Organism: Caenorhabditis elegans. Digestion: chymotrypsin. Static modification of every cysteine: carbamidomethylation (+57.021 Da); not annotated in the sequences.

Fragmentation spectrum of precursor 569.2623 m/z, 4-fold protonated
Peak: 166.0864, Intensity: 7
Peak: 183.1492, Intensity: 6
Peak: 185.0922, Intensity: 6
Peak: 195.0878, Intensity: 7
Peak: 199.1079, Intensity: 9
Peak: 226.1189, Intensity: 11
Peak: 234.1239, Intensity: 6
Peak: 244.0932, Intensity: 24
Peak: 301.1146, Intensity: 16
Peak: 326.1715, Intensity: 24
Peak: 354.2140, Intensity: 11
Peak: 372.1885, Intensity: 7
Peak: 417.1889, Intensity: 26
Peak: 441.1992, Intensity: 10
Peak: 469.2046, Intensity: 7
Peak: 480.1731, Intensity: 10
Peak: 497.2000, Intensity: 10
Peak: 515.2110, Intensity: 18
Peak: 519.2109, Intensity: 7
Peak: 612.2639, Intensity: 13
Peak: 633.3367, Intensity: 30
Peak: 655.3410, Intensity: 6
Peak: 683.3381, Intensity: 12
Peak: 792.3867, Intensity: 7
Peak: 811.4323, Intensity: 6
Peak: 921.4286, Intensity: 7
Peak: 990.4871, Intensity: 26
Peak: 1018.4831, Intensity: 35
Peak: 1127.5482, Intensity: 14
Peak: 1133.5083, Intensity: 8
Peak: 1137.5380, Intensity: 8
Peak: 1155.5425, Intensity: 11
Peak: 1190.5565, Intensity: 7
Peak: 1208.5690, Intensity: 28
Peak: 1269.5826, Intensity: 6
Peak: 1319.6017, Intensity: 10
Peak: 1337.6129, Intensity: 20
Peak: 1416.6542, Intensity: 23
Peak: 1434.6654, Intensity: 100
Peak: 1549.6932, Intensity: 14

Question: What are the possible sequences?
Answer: DQGVDPLDPEAQRQGGGHHGGF - almost certain, 99%

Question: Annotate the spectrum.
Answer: 1434.6654 [y14], 1208.5690 [y12], 417.1889 [y4], 326.1715 [int. DPL], 244.0932 [b2], 1416.6542 [y14-H2O], 1337.6129 [y13], 515.2110 [b5], 301.1146 [b3], 612.2639 [b6], 441.1992 [int. DPLD], 497.2000 [b5-H2O], 1319.6017 [y13-H2O], 1137.5380 [y11], 195.0878 [int. GH], 166.0864 [y1]

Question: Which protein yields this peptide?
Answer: J domain-containing protein (dnj-7, P91189), residues 444 to 465.

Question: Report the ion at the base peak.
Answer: m/z 1434.6654 is identified as y14, representing the last 14 residues (PEAQRQGGGHHGGF), charge 1+.